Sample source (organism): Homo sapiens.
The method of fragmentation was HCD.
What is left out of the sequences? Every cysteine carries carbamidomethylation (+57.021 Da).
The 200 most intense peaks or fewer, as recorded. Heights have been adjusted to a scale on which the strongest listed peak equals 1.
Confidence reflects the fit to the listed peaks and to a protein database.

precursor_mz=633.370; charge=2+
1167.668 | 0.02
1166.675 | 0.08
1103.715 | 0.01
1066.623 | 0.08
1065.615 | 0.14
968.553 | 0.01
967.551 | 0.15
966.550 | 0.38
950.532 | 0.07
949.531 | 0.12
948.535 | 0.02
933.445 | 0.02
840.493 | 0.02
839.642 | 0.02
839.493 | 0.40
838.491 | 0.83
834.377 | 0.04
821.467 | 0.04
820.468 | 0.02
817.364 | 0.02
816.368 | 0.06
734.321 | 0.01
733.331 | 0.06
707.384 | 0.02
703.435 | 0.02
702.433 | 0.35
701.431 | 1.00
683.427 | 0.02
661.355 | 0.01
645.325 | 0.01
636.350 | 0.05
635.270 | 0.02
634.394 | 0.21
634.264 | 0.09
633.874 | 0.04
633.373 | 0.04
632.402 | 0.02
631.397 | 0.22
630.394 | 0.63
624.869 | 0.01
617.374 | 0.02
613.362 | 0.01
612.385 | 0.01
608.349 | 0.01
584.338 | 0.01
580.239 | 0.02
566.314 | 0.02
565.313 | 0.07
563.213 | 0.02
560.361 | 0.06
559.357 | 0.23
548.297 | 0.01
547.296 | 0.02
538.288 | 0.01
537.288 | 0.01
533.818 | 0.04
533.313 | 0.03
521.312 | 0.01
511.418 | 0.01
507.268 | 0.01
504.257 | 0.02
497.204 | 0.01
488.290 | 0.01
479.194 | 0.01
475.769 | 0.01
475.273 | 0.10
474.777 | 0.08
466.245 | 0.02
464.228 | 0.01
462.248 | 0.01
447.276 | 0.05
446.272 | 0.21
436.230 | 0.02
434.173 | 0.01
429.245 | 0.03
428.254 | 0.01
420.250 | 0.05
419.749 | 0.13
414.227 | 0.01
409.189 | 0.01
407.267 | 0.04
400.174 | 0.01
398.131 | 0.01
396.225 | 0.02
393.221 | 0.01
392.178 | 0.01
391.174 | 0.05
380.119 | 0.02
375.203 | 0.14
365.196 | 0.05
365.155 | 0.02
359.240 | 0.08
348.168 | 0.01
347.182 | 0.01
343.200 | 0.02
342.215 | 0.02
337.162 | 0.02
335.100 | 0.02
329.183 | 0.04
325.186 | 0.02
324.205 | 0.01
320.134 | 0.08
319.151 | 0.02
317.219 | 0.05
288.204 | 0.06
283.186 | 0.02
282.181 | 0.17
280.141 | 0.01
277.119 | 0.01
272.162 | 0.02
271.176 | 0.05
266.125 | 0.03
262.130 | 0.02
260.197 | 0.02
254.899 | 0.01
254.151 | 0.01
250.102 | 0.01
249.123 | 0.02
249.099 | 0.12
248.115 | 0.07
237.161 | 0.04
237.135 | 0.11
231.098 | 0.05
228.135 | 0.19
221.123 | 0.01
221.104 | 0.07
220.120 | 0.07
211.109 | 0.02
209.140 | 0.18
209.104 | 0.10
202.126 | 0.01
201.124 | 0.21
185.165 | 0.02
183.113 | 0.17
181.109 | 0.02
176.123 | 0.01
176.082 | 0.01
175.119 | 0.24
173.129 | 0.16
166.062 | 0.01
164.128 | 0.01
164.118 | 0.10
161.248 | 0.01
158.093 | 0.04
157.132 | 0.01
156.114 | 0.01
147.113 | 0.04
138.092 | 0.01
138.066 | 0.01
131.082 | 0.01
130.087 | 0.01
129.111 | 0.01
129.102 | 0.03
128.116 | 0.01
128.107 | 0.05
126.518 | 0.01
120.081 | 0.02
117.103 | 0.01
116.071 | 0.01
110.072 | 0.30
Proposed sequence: VTVQHAALSALR
Probability: 99%
Other candidates: none close
Modifications: none
Chemical formula: C55H96N18O16
Theoretical neutral mass: 1264.7252 Da
Backbone bonds with an ion: 11 of 11
From protein: Rap1 GTPase-GDP dissociation stimulator 1 (RAP1GDS1, P52306)
Position in protein: 375-386
Organism: Homo sapiens
Ions assigned: 701.431: y7, 838.491: y8, 630.394: y6, 839.493: y8 M+1, 966.550: y9, 702.433: y7 M+1, 110.072: imm. H, 175.119: y1, 559.357: y5, 631.397: y6 M+1, 446.272: y4, 201.124: b2, 228.135: int VQ, 183.113: b2-H2O, 282.181: b3-H2O, 173.129: a2, 967.551: y9 M+1, 1065.615: y10, 419.749: y8²⁺, 949.531: y9-NH3, 209.104: int HA, 1066.623: y10 M+1, 359.240: y3, 474.777: y9-H2O²⁺, 1166.675: y11, 565.313: b5, 950.532: y9-NH3 M+1, 560.361: y5 M+1, 288.204: y2, 365.196: int VQH, 447.276: y4 M+1, 271.176: y2-NH3, 636.350: b6, 420.250: y8²⁺ M+1, 329.183: int TVQ, 633.874: precursor²⁺ M+1, 158.093: y1-NH3, 821.467: y8-NH3, 633.373: precursor²⁺, 533.818: y10²⁺ M+1, 429.245: y4-NH3, 533.313: y10²⁺, 266.125: int QH, 272.162: int ALS, 337.162: int QHA, 820.468: b8, 181.109: int HA-CO, 707.384: b7, 283.186: b3-H2O M+1, 840.493: y8 M+2, 566.314: b5 M+1, 632.402: y6 M+2, 683.427: y7-H2O, 948.535: y9-H2O, 703.435: y7 M+2, 466.245: int TVQH, 436.230: int VQHA, 547.296: b5-H2O, 342.215: y3-NH3, 1167.668: y11 M+1, 343.200: int AALS, 280.141: int HAA, 968.553: y9 M+2, 428.254: b4, 612.385: y6-H2O, 254.151: int ALS-H2O, 548.297: b5-H2O M+1, 613.362: y6-NH3, 608.349: a6, 176.123: y1 M+1, 202.126: b2 M+1